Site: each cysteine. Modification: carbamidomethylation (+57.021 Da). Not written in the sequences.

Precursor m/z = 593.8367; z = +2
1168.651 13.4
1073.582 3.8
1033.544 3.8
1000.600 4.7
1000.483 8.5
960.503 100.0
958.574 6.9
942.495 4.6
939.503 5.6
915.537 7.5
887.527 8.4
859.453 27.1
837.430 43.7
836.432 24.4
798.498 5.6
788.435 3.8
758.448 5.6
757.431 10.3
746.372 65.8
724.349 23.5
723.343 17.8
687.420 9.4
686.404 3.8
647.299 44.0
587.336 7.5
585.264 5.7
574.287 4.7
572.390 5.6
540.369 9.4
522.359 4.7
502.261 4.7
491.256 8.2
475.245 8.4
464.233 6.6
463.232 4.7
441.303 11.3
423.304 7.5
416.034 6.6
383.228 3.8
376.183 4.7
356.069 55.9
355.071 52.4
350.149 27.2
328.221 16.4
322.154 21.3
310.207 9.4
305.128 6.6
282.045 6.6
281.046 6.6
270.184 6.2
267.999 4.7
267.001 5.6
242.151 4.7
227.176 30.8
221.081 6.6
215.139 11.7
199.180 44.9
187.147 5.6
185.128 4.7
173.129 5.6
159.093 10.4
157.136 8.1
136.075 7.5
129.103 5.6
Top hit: LITLVGDVNDK (prob. 0.99)
Mods: none
Precursor mass error: -1.4 ppm
Share of listed intensity explained: 45%
Cleavages seen: 7 of 10
Order not shown by the fragments: G6-D7, N9-K11
Assignments:
* 376.18 = y3+
* 475.25 = y4+
* 647.30 = y6+
* 746.37 = y7+
* 859.45 = y8+
* 960.50 = y9+
* 1073.58 = y10+
* 227.18 = b2+
* 328.22 = b3+
* 441.30 = b4+
* 540.37 = b5+
* 129.10 = y1-H2O+
* 942.50 = y9-H2O+
* 310.21 = b3-H2O+
* 423.30 = b4-H2O+
* 522.36 = b5-H2O+
* 199.18 = a2+
* 215.14 = internal IT
Another precursor seems to contribute: WYIMTSGATR/2 at m/z 593.29, with b2+ 350.15, b3+ 463.23, y5+ 491.26, y7+ 723.34, y8+ 836.43

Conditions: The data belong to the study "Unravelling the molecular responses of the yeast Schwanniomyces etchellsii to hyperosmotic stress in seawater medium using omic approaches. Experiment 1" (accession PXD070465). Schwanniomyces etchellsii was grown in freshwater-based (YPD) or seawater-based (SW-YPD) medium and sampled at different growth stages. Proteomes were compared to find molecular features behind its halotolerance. Conditions of this sample: organism: Schwanniomyces etchellsii; strain: CECT 11406; material: yeast cells. For digestion, trypsin was used. MS/MS acquired on TripleTOF 6600+.